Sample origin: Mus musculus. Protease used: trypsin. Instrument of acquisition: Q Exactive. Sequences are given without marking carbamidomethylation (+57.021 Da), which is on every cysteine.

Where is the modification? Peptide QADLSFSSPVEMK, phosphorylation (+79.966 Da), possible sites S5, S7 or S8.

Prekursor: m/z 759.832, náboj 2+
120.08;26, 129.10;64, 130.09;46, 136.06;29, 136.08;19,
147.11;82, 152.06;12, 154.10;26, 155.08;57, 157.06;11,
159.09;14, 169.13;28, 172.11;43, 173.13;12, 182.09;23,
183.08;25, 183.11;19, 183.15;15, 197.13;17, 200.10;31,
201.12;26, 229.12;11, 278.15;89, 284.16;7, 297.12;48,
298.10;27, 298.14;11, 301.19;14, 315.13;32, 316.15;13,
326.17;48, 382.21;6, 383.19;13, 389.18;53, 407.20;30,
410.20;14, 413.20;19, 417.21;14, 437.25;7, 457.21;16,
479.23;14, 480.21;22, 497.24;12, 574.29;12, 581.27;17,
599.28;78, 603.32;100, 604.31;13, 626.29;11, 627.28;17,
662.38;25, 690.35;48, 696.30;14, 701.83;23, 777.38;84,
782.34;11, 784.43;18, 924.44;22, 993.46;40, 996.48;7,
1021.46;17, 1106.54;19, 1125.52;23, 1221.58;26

When tested against y7 at 777.38 and y8 at 924.44, the placement at S5 holds and the placement at S7 does not. The assignment to S5 agrees with y6 at 690.35, y7 at 777.38 and y8 at 924.44, while the assignment to S8 does not. The modification resides on S5; written in full, QADLS(ph)FSSPVEMK.

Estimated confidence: high, 99%
Fragment ions: y1 +K at 147.11 | y2 +M at 278.15 | y3 +E at 407.20 | y5 +PV at 603.32 | y6 +S at 690.35 | y7 +S at 777.38 | y8 +F at 924.44 | b2 +QA at 200.10 | b3 +D at 315.13 | y1-H2O at 129.10 | y1-NH3 at 130.09 | y3-H2O at 389.18 | y9-H3PO4 at 993.46 | y10-H3PO4 at 1106.54 | y11-H3PO4 at 1221.58 | b2-H2O at 182.09 | b2-NH3 at 183.08 | b3-H2O at 297.12 | b3-NH3 at 298.10 | b4-H2O at 410.20 | b5-H3PO4 at 497.24 | a2 at 172.11 | PV-CO internal at 169.13 | PV internal at 197.13 | DL-CO internal at 201.12 | DL internal at 229.12 | SPV internal at 284.16 | PVE internal at 326.17 | SPVE internal at 413.20 | PVEM internal at 457.21 | immonium F at 120.08